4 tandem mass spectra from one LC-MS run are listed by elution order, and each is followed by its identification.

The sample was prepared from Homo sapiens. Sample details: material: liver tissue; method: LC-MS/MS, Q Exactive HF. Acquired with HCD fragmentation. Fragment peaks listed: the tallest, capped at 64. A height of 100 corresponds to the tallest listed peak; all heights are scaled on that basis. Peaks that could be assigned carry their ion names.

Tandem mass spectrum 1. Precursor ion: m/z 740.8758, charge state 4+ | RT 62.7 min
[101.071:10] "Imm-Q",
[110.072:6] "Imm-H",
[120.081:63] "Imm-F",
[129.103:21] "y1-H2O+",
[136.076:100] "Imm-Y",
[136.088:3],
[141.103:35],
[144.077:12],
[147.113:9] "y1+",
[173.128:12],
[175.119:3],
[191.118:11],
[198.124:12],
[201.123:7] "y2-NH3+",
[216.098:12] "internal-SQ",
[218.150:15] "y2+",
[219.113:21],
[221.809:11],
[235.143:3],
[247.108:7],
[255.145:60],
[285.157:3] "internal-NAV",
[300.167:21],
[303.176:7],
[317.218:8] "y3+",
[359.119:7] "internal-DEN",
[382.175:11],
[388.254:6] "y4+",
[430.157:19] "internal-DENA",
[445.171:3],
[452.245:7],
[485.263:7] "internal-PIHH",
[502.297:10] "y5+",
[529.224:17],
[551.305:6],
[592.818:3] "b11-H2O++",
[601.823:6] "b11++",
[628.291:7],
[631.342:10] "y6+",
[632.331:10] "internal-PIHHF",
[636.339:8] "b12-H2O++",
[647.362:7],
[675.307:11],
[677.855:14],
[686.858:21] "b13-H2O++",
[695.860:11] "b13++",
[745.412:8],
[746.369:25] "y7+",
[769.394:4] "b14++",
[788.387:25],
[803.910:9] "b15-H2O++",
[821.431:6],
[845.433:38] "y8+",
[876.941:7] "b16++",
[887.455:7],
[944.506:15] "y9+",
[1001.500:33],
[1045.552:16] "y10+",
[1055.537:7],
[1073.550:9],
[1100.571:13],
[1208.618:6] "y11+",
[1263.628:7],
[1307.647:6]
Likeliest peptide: (+43.01)-SGKPIHHFVGVSTFSQYTVVDENAVAK (confidence 0.99)
Monoisotopic mass: 2959.4828 Da; Error: -2.9 ppm; Cleavages seen: 14 of 26

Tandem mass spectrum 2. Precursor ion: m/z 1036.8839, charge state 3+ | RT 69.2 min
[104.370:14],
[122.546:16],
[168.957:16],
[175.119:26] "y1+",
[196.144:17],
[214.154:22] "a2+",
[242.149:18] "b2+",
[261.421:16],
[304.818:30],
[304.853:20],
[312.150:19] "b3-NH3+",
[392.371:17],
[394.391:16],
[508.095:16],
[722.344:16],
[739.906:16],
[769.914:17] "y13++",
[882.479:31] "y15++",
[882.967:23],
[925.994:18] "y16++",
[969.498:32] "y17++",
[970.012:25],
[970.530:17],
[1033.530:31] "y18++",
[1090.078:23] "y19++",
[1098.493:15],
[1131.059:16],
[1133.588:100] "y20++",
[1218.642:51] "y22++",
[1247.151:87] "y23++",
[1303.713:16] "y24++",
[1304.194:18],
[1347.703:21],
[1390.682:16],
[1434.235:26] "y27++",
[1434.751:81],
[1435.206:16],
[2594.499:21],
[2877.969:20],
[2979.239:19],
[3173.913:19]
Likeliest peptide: QLSSSIGGLSLQSSPQPESLRPVNLTQER (confidence 0.90)
Monoisotopic mass: 3107.6211 Da; Error: +2.8 ppm; Cleavages seen: 12 of 28

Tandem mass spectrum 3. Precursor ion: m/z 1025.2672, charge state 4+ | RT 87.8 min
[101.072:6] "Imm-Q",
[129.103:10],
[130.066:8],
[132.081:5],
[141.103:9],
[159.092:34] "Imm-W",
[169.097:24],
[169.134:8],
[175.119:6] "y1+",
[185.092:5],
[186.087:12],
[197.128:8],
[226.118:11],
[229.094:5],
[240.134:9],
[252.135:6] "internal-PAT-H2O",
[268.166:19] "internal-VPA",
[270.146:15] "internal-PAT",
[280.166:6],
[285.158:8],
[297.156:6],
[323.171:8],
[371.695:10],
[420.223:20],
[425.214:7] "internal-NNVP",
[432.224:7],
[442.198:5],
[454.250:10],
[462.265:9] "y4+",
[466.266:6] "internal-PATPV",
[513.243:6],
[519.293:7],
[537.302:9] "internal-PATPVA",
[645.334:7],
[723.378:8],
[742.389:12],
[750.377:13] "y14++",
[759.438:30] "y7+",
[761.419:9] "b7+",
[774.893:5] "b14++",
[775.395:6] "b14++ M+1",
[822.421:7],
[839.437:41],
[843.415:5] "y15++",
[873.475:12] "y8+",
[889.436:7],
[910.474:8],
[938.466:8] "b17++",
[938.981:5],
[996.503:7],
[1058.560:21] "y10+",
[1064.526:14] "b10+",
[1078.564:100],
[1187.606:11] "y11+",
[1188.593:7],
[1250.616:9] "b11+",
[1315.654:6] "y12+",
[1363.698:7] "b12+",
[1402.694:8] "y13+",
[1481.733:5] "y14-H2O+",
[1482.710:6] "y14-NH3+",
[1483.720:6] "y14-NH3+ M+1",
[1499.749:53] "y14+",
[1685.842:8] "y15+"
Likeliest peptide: KLFATEATSDWLNANNVPATPVAWPSQEGQNPSLSSIR isolated at M+1 (confidence 0.90)
Monoisotopic mass: 4096.0290 Da; Cleavages seen: 16 of 37

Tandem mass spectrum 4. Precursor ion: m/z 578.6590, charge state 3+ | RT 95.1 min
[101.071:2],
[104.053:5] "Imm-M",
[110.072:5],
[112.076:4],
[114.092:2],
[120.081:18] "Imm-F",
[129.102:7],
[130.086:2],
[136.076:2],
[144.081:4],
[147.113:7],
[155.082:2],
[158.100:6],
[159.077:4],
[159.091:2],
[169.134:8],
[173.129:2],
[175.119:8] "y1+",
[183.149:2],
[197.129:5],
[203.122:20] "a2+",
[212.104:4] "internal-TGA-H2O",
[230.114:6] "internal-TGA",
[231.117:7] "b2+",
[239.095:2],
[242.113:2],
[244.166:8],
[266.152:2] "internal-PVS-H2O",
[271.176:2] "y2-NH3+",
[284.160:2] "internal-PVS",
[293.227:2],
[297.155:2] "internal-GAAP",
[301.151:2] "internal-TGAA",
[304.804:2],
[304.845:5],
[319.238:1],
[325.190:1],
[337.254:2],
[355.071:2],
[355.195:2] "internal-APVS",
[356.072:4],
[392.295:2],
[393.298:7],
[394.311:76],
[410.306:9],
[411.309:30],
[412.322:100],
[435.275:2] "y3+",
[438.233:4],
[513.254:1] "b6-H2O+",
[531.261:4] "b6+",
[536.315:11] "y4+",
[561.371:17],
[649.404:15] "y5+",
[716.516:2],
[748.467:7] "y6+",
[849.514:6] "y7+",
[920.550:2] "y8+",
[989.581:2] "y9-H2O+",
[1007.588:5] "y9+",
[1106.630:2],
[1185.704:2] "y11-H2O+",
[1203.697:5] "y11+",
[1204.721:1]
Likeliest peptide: MVTGAAPVSATVLTFLR (confidence 0.99)
Monoisotopic mass: 1732.9546 Da; Error: +0.3 ppm; Cleavages seen: 10 of 16